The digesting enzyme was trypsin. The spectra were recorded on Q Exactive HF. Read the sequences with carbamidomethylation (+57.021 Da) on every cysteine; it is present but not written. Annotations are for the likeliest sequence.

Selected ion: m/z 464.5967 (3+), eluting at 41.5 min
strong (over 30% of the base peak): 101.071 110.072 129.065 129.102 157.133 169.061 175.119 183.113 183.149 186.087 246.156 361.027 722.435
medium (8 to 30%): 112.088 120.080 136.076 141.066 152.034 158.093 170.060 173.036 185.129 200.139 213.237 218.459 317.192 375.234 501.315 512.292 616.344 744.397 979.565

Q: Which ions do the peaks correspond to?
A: y1 +R = 175.119 | y3 +SL = 375.234 | y4 +H = 512.292 | y6 +PI = 722.435 | y9 +ASV = 979.565 | b2 +GQ = 186.087 | b2-NH3 = 169.061 | a2 = 158.093 | imm(Q) = 101.071 | imm(H) = 110.072 | imm(R-NH3) = 112.088

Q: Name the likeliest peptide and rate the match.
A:
- GQQVASVPIHSLR, probability 0.99
Probably co-isolated: AIQDALAAR (2+), giving b2 = 185.129 | y2 = 246.156 | y3 = 317.192 | y5 = 501.315 | y6 = 616.344 | y7 = 744.397